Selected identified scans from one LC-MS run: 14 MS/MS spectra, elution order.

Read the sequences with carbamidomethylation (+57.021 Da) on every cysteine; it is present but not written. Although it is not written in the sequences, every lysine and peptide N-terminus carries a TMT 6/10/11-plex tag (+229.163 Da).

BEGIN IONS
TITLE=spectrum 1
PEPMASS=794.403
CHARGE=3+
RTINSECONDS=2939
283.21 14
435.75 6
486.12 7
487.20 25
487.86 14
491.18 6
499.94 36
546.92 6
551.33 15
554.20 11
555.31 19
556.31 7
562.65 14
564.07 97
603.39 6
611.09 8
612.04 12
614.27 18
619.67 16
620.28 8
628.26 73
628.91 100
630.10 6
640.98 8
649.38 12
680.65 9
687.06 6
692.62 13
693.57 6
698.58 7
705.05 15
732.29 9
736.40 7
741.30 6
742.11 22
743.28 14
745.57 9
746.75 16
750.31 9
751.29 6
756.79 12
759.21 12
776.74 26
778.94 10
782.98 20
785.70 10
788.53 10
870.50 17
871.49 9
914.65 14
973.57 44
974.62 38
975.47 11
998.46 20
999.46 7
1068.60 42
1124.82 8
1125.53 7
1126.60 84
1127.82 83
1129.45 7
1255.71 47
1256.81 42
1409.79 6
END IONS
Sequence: QQQQQQQPGQPHQGPPLNN (prob. 0.99)
Modifications: only the fixed ones
Elemental formula: C97[13C]4H158N33[15N]O33
Theoretical neutral mass: 2380.1835 Da
Intensity explained: 50%
Protein's organism: Paratrimastix pyriformis
Neutral mass: 2380.187 Da
Fragment matches: 435.75 is b5++, 486.12 is b2, 487.20 is y9++, 499.94 is b6++, 551.33 is y10++, 554.20 is y5, 564.07 is b7++, 611.09 is y6, 614.27 is b3, 628.26 is y12++, 640.98 is b9++, 692.62 is y13++, 705.05 is b10++, 756.79 is y14++, 788.53 is p-H2O+++, 870.50 is b5, 871.49 is b5 isotope, 914.65 is b14++, 973.57 is y9, 998.46 is b6, 999.46 is b6 isotope, 1125.53 is b18++, 1126.60 is b7, 1255.71 is y12, 1256.81 is y12 isotope

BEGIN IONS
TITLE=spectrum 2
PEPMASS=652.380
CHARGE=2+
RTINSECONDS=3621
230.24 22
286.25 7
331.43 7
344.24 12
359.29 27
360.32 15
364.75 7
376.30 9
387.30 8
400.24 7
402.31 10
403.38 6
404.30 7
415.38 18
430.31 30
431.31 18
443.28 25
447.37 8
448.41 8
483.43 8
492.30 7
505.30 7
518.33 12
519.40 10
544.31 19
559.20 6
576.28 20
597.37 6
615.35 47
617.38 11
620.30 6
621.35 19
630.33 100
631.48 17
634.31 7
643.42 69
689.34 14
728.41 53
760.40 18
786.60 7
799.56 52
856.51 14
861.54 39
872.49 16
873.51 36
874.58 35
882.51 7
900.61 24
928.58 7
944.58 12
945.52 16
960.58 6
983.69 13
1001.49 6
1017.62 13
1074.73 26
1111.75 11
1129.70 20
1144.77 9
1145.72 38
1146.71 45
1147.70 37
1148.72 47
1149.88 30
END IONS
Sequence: GGVTAIATTQR (prob. 0.99)
Modifications: only the fixed ones
Elemental formula: C52[13C]4H99N16[15N]O18
Theoretical neutral mass: 1302.7459 Da
Intensity explained: 40%
Protein's organism: Paratrimastix pyriformis
Neutral mass: 1302.745 Da
Fragment matches: 286.25 is y2-NH3, 344.24 is b2, 404.30 is y3, 415.38 is a3, 443.28 is b3, 505.30 is y4, 544.31 is b4, 559.20 is y5-NH3, 576.28 is y5, 597.37 is b5-H2O, 615.35 is b5, 643.42 is p-H2O++, 689.34 is y6, 728.41 is b6, 760.40 is y7, 799.56 is b7, 861.54 is y8, 872.49 is a8, 882.51 is b8-H2O, 900.61 is b8, 960.58 is y9, 1001.49 is b9, 1017.62 is y10, 1129.70 is b10

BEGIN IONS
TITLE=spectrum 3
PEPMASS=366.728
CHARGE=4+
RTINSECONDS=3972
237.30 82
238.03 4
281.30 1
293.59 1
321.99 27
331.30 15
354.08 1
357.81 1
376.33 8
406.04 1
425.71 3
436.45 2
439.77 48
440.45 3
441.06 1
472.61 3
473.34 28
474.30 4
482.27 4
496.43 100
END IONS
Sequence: HGHLGFLPK (prob. 0.95)
Modifications: only the fixed ones
Elemental formula: C64[13C]8H112N16[15N]2O14
Theoretical neutral mass: 1462.8814 Da
Intensity explained: 84%
Protein's organism: Paratrimastix pyriformis
Neutral mass: 1462.883 Da
Fragment matches: 237.30 is y2++, 331.30 is b7+++, 376.33 is y1, 439.77 is b6++, 473.34 is y2, 474.30 is y2 isotope, 496.43 is b7++

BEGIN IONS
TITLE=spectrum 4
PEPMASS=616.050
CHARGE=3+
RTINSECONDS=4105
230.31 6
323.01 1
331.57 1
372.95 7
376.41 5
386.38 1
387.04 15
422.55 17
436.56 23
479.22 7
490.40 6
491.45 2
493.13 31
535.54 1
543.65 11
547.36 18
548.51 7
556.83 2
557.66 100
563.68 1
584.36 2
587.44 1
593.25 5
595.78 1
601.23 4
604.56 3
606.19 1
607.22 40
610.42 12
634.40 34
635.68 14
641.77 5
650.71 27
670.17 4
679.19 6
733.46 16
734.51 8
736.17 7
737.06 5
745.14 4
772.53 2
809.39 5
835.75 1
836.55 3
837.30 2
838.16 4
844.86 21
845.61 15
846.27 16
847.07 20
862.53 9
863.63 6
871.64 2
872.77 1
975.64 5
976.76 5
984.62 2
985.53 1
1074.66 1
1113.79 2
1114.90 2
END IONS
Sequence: KGQVLEVSGNK (prob. 0.99)
Modifications: only the fixed ones
Elemental formula: C73[13C]12H147N18[15N]3O23
Theoretical neutral mass: 1845.1292 Da
Intensity explained: 66%
Protein's organism: Paratrimastix pyriformis
Neutral mass: 1845.128 Da
Fragment matches: 376.41 is y1, 387.04 is b3++, 436.56 is b4++, 490.40 is y2, 491.45 is y2 isotope, 493.13 is b5++, 547.36 is y3, 548.51 is y3 isotope, 557.66 is b6++, 607.22 is b7++, 610.42 is p-H2O+++, 634.40 is y4, 650.71 is b8++, 670.17 is b9-H2O++, 679.19 is b9++, 733.46 is y5, 734.51 is y5 isotope, 736.17 is b10++, 862.53 is y6, 863.63 is y6 isotope, 871.64 is b4, 872.77 is b4 isotope, 975.64 is y7, 1074.66 is y8

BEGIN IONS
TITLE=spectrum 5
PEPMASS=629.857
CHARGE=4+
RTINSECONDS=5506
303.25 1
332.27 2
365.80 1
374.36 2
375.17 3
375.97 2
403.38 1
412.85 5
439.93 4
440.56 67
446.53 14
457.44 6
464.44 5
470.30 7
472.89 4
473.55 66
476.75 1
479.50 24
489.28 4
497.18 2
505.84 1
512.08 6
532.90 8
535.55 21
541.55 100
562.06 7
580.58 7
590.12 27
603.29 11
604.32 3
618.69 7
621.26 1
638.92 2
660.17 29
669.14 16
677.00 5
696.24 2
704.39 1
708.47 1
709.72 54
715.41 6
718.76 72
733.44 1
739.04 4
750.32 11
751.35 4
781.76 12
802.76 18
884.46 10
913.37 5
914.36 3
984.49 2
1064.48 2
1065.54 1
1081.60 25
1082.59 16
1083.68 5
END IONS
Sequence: KVEHAVITVPAYFNDAQR (prob. 0.99)
Modifications: only the fixed ones
Elemental formula: C109[13C]8H184N28[15N]2O31
Theoretical neutral mass: 2515.3953 Da
Intensity explained: 54%
Protein's organism: Paratrimastix pyriformis
Neutral mass: 2515.399 Da
Fragment matches: 374.36 is y3, 457.44 is y7++, 479.50 is b9+++, 489.28 is y4, 535.55 is b11+++, 541.55 is y9++, 603.29 is y5, 604.32 is y5 isotope, 660.17 is b8-H2O++, 669.14 is b8++, 718.76 is b9++, 750.32 is y6, 751.35 is y6 isotope, 781.76 is b17+++, 802.76 is b11++, 884.46 is b12++, 913.37 is y7, 914.36 is y7 isotope, 1081.60 is y9, 1082.59 is y9 isotope

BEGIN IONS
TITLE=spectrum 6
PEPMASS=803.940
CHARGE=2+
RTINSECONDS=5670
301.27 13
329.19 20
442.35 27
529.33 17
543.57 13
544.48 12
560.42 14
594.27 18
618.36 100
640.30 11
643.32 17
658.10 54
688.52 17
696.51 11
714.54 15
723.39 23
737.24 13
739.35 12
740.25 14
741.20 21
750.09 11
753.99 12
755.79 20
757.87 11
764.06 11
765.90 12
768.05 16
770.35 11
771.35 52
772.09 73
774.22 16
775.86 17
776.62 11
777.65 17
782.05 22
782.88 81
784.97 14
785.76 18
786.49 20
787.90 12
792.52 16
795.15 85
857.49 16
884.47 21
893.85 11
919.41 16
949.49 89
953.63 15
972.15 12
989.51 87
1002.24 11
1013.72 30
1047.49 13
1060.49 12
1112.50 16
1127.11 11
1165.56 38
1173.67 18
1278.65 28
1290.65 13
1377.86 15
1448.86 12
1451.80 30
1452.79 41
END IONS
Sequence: VLDMCAAPGSK (prob. 0.85)
Modifications: only the fixed ones
Elemental formula: C63[13C]8H121N15[15N]2O20S2
Theoretical neutral mass: 1605.8624 Da
Intensity explained: 17%
Protein's organism: Paratrimastix pyriformis
Neutral mass: 1605.865 Da
Fragment matches: 301.27 is a1, 329.19 is b1, 442.35 is b2, 529.33 is a3, 688.52 is y5 or b4, 795.15 is p-H2O++, 919.41 is y7 or b6, 1165.56 is y9, 1278.65 is y10

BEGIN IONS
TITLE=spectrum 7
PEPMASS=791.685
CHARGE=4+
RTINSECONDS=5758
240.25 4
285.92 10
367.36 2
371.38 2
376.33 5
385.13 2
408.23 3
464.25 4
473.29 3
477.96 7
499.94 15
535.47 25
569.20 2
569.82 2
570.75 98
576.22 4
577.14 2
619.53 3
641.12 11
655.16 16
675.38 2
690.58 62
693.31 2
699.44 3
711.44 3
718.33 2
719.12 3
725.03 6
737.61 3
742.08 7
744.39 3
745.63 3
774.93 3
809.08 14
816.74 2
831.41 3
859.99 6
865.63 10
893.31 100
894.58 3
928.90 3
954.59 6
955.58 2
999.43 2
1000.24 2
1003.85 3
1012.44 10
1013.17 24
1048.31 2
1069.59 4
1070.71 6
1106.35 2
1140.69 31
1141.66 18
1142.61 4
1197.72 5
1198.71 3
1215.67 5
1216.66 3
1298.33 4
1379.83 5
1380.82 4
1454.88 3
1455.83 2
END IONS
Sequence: ALQAQADAAAPAAPAPAPAPTQPASEPPK (prob. 0.90)
Modifications: only the fixed ones
Elemental formula: C135[13C]8H229N35[15N]2O43
Theoretical neutral mass: 3162.7079 Da
Intensity explained: 74%
Protein's organism: Paratrimastix pyriformis
Neutral mass: 3162.711 Da
Fragment matches: 285.92 is y3++, 376.33 is y1, 473.29 is y2, 477.96 is y7++, 499.94 is b8++, 535.47 is b9++, 570.75 is b10++, 641.12 is y10++, 655.16 is b12++, 690.58 is b13++, 699.44 is y4, 725.03 is y12++, 809.08 is y14++, 893.31 is y16++, 954.59 is y7, 955.58 is y7 isotope, 1012.44 is y19++, 1048.31 is y20++, 1069.59 is b9, 1140.69 is b10, 1141.66 is b10 isotope, 1379.83 is b13, 1380.82 is b13 isotope

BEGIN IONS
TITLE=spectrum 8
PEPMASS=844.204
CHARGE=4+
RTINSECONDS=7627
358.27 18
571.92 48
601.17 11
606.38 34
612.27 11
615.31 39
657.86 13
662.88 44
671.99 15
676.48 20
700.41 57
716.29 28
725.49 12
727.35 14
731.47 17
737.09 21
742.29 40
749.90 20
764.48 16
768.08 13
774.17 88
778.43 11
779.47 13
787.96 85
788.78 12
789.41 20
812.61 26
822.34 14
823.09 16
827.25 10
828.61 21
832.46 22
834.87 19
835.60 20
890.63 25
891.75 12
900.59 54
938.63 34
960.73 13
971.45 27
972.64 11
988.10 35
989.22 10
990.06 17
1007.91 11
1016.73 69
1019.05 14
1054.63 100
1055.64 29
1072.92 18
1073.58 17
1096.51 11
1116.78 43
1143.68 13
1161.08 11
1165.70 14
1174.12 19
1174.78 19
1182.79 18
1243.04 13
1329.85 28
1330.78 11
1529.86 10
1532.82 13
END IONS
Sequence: AIYVLTHDSIGVGEDGPTHQPVEVLTQLR (prob. 0.90)
Modifications: only the fixed ones
Elemental formula: C147[13C]4H242N39[15N]O47
Theoretical neutral mass: 3372.7881 Da
Intensity explained: 56%
Protein's organism: Paratrimastix pyriformis
Neutral mass: 3372.787 Da
Fragment matches: 571.92 is b8++, 615.31 is b9++, 671.99 is b10++, 676.48 is b4, 700.41 is b11++, 749.90 is b12++, 774.17 is b20+++, 778.43 is b13++, 787.96 is y14++, 789.41 is b5, 890.63 is b6, 891.75 is b6 isotope, 900.59 is b15++, 938.63 is y17++, 988.10 is y18++, 1016.73 is y19++, 1019.05 is b18-H2O++, 1054.63 is y9, 1055.64 is y9 isotope, 1096.51 is b19++, 1116.78 is y21++, 1161.08 is b20++, 1174.12 is y22++, 1182.79 is y10, 1243.04 is y23++

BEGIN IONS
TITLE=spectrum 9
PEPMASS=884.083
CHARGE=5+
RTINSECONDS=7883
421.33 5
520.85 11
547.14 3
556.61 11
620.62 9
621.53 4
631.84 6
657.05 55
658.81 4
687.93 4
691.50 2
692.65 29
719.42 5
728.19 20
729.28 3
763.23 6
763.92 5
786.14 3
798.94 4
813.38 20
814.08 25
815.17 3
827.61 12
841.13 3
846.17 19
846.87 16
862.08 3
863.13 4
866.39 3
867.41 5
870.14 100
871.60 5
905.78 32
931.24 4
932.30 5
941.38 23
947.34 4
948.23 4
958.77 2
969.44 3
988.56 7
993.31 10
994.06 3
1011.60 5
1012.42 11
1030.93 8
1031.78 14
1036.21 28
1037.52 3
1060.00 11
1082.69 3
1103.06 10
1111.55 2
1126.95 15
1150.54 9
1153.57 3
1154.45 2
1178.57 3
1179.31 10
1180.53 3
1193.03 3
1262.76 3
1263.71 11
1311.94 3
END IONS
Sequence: QAVEALQAAEAQWLAAPHQLPAPAAGAAAAPERPSVAEAK (prob. 0.90)
Modifications: only the fixed ones
Elemental formula: C191[13C]8H317N53[15N]2O58
Theoretical neutral mass: 4415.3756 Da
Intensity explained: 60%
Protein's organism: Paratrimastix pyriformis
Neutral mass: 4415.379 Da
Fragment matches: 520.85 is b8++, 556.61 is b9++, 657.05 is y10++, 692.65 is y11++, 728.19 is y12++ or b5, 813.38 is b13++ or a6, 814.08 is y23+++, 827.61 is y15++, 846.17 is y24+++, 870.14 is y25+++ or b14++, 905.78 is b15++, 969.44 is b7, 993.31 is y28+++, 1030.93 is y20++, 1036.21 is y29+++, 1060.00 is y30+++, 1111.55 is b9, 1178.57 is b20++, 1262.76 is b22++

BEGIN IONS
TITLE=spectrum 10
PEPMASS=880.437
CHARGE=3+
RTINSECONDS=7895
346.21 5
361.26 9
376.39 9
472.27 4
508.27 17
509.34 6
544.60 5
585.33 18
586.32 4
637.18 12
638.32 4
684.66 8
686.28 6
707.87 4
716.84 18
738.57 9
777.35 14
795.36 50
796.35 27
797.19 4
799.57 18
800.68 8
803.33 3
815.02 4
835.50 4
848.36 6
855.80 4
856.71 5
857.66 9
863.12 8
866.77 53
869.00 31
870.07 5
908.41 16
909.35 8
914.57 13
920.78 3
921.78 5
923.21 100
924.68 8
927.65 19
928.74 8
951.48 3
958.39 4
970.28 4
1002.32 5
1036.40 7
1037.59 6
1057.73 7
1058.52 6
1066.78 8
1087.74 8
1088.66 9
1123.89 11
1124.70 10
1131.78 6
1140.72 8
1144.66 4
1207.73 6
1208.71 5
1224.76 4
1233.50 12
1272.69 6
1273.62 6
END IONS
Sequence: EIITLQCGQCGNQIGTEFWR (prob. 0.99)
Modifications: only the fixed ones
Elemental formula: C111[13C]4H180N31[15N]O35S2
Theoretical neutral mass: 2638.2835 Da
Intensity explained: 69%
Protein's organism: Paratrimastix pyriformis
Neutral mass: 2638.289 Da
Fragment matches: 361.26 is y2, 472.27 is b2, 508.27 is y3, 509.34 is y3 isotope, 585.33 is b3, 586.32 is b3 isotope, 637.18 is y4, 638.32 is y4 isotope, 684.66 is y11++, 686.28 is b4, 716.84 is b10++, 738.57 is y5, 777.35 is y6-H2O or y13++, 795.36 is y6, 796.35 is y6 isotope, 799.57 is b5, 800.68 is b5 isotope, 866.77 is b13++, 908.41 is y7, 909.35 is y7 isotope, 923.21 is b14++, 927.65 is b6, 928.74 is b6 isotope, 951.48 is b15++, 1036.40 is y8, 1087.74 is b7, 1144.66 is b8, 1207.73 is y10, 1208.71 is y10 isotope, 1233.50 is b19++, 1272.69 is b9, 1273.62 is b9 isotope

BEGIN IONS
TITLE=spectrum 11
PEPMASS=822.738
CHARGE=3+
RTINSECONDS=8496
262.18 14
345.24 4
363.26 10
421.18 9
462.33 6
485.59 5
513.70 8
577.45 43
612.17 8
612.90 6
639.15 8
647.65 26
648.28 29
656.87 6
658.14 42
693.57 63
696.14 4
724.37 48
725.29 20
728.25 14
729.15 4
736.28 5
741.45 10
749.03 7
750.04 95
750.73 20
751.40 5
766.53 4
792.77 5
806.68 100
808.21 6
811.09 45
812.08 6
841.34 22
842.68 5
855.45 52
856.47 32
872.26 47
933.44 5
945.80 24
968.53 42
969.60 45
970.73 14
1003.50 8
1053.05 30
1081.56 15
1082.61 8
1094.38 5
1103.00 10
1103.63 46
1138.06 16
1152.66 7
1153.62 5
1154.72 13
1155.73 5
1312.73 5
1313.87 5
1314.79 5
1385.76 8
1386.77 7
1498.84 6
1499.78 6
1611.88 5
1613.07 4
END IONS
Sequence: DGYYIQGQCAIIMFDVTSR (prob. 0.99)
Modifications: only the fixed ones
Elemental formula: C106[13C]4H169N26[15N]O33S2
Theoretical neutral mass: 2465.1922 Da
Intensity explained: 70%
Protein's organism: Paratrimastix pyriformis
Neutral mass: 2465.192 Da
Fragment matches: 262.18 is y2, 363.26 is y3, 421.18 is b5++, 462.33 is y4, 513.70 is b7++, 656.87 is y11++, 658.14 is b9++, 693.57 is b10++, 724.37 is y6, 725.29 is y6 isotope, 728.25 is b4, 729.15 is b4 isotope, 750.04 is b11++, 806.68 is b12++, 841.34 is b5, 855.45 is y7, 856.47 is y7 isotope, 872.26 is b13++, 945.80 is b14++, 968.53 is y8, 969.60 is b6, 970.73 is b6 isotope, 1081.56 is y9, 1082.61 is y9 isotope, 1103.00 is b17++, 1152.66 is y10, 1153.62 is y10 isotope, 1154.72 is b8, 1155.73 is b8 isotope, 1312.73 is y11, 1313.87 is y11 isotope, 1314.79 is b9, 1385.76 is b10, 1386.77 is b10 isotope, 1498.84 is b11, 1499.78 is b11 isotope, 1611.88 is b12, 1613.07 is b12 isotope

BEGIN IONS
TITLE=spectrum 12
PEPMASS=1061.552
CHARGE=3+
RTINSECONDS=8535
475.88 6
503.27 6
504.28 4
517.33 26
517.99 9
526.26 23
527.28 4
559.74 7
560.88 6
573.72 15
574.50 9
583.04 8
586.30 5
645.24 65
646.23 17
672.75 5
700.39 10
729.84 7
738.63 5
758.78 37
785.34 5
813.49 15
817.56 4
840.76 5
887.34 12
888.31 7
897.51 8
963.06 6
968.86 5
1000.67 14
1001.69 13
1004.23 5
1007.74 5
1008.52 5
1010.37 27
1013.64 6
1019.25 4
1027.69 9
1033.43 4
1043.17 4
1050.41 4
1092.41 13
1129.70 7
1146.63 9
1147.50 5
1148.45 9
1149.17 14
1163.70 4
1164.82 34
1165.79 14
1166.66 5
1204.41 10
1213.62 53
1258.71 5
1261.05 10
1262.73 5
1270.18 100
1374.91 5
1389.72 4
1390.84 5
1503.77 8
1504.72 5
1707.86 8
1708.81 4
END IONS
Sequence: LNENIHTIPTIGFNMEELELPGTNTR (prob. 0.99)
Modifications: only the fixed ones
Elemental formula: C136[13C]4H225N36[15N]O45S
Theoretical neutral mass: 3181.6281 Da
Intensity explained: 54%
Protein's organism: Paratrimastix pyriformis
Neutral mass: 3181.634 Da
Fragment matches: 475.88 is b6++, 526.26 is b7++, 583.04 is b8++, 586.30 is b3, 645.24 is y6, 646.23 is y6 isotope, 700.39 is b4, 738.63 is b11++, 758.78 is y7, 813.49 is b5, 840.76 is b13++, 887.34 is y8, 888.31 is y8 isotope, 897.51 is b14++, 963.06 is b15++, 1000.67 is y9, 1010.37 is y18++, 1027.69 is b16++, 1092.41 is b17++, 1129.70 is y10, 1146.63 is b8-H2O, 1147.50 is b8-H2O isotope, 1148.45 is b18++, 1164.82 is b8, 1165.79 is b8 isotope, 1204.41 is b19-H2O++, 1258.71 is y11, 1261.05 is b20-H2O++ or b20-NH3++, 1389.72 is y12, 1503.77 is y13, 1707.86 is y15, 1708.81 is y15 isotope

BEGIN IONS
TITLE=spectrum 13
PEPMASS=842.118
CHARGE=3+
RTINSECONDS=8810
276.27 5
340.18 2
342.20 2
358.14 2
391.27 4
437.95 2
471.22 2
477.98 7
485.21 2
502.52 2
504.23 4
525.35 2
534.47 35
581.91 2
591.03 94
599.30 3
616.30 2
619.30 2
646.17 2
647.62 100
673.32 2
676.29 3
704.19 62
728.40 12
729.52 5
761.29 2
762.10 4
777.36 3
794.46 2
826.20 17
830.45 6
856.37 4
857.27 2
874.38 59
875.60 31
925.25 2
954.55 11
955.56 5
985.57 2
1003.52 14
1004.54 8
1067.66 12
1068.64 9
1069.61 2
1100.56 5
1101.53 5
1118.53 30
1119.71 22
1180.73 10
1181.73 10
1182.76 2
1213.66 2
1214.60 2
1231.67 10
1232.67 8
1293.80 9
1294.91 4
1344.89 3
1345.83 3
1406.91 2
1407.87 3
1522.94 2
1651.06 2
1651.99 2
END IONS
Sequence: ALANEPELLLLDEPTGDLDTR (prob. 0.99)
Modifications: only the fixed ones
Elemental formula: C107[13C]4H183N26[15N]O39
Theoretical neutral mass: 2523.3271 Da
Intensity explained: 85%
Protein's organism: Paratrimastix pyriformis
Neutral mass: 2523.332 Da
Fragment matches: 276.27 is y2, 391.27 is y3, 437.95 is y8++, 504.23 is y4, 534.47 is b8++, 591.03 is b9++, 599.30 is b4, 619.30 is y5, 647.62 is b10++, 676.29 is y6, 704.19 is b11++, 728.40 is b5, 777.36 is y7, 826.20 is b13++, 856.37 is y8-H2O, 857.27 is y8-H2O isotope, 874.38 is y8, 954.55 is b7, 955.56 is b7 isotope, 985.57 is y9-H2O, 1003.52 is y9, 1004.54 is y9 isotope, 1067.66 is b8, 1068.64 is b8 isotope, 1100.56 is y10-H2O, 1101.53 is y10-NH3, 1118.53 is y10, 1119.71 is y10 isotope, 1180.73 is b9, 1213.66 is y11-H2O, 1214.60 is y11-NH3, 1231.67 is y11, 1232.67 is y11 isotope, 1293.80 is b10, 1294.91 is b10 isotope, 1406.91 is b11

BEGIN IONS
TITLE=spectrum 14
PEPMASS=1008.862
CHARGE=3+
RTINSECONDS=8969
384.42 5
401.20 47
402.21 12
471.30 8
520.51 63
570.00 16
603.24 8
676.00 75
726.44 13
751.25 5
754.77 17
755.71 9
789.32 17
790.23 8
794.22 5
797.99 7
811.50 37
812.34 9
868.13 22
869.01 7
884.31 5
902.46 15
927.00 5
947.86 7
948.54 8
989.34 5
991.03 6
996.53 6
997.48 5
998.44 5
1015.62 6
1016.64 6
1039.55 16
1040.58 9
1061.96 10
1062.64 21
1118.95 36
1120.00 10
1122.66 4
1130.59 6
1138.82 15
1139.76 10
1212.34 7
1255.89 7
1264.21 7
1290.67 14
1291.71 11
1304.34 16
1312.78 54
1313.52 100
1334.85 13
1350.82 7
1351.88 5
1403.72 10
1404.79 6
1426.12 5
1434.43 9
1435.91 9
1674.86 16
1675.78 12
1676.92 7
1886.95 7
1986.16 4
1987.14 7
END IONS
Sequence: QIVRPTDVPDTGLLCDLLWSDPER (prob. 0.99)
Modifications: only the fixed ones
Elemental formula: C130[13C]4H215N34[15N]O42S
Theoretical neutral mass: 3023.5589 Da
Intensity explained: 66%
Protein's organism: Paratrimastix pyriformis
Neutral mass: 3023.564 Da
Fragment matches: 401.20 is y3, 402.21 is y3 isotope, 471.30 is b2, 520.51 is b7++, 570.00 is b8++, 603.24 is y5, 676.00 is b10++, 726.44 is b4, 754.77 is b12++, 789.32 is y6, 790.23 is y6 isotope, 811.50 is b13++, 868.13 is b14++, 902.46 is y7, 996.53 is b16-H2O++, 1015.62 is y8, 1039.55 is b7, 1040.58 is b7 isotope, 1061.96 is b17++, 1118.95 is b18++, 1130.59 is y9, 1138.82 is b8, 1139.76 is b8 isotope, 1290.67 is y10, 1291.71 is y10 isotope, 1312.78 is b21++, 1350.82 is b10, 1351.88 is b10 isotope, 1403.72 is y11, 1404.79 is y11 isotope, 1426.12 is b23++, 1674.86 is y14, 1675.78 is y14 isotope, 1886.95 is y16, 1986.16 is y17

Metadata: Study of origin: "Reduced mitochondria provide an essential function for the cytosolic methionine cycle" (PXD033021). Sample origin: Paratrimastix pyriformis. Sample conditions: material: cells; tmt channels: differential centrifugation subcellular fractions (LOPIT). The proteins were cleaved with trypsin. Fragmentation by CID; spectra measured on Orbitrap Fusion. Fragment tolerance: 0.5 m/z.